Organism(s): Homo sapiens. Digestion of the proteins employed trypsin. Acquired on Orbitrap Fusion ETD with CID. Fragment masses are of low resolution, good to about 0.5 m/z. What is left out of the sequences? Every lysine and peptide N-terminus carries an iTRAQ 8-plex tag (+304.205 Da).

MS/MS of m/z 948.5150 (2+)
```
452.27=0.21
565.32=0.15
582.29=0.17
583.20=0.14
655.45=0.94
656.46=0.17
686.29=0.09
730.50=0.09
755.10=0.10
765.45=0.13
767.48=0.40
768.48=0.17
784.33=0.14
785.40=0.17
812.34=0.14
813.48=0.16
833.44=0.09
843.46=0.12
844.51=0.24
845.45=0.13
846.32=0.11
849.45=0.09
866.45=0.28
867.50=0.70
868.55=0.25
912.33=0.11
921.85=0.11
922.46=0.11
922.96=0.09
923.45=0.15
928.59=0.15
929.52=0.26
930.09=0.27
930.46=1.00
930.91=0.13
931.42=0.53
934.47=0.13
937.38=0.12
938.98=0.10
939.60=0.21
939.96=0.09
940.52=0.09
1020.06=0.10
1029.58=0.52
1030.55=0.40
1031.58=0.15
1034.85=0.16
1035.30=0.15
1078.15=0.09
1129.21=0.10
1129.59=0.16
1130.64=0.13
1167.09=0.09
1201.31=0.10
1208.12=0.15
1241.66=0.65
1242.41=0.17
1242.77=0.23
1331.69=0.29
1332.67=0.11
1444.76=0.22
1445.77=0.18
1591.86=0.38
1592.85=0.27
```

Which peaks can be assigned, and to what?
y3 655.45; y5 867.50; y6 1030.55; y7 1129.59; y9 1331.69; y10 1444.76; b1 452.27; b4 767.48; b5 866.45; b6 1029.58; b8 1241.66; b2 or y7^2+ 565.32; precursor-H2O^2+ 939.60; y3 isotope 656.46; b4 isotope 768.48; y5 isotope 868.55; y6 isotope 1031.58; y7 isotope 1130.64; y9 isotope 1332.67

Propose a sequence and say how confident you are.
* FLSDVYPDGFK | high

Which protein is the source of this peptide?
Propionyl-CoA carboxylase alpha chain, mitochondrial (PCCA, P05165), residues 503 to 513.

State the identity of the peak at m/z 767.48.
The ion observed at m/z 767.48 is b4. It represents the first 4 residues (FLSD), charge 1+.

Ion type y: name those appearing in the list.
y3, y5, y6, y7, y9 and y10.

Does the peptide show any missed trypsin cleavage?
Missed cleavages: none.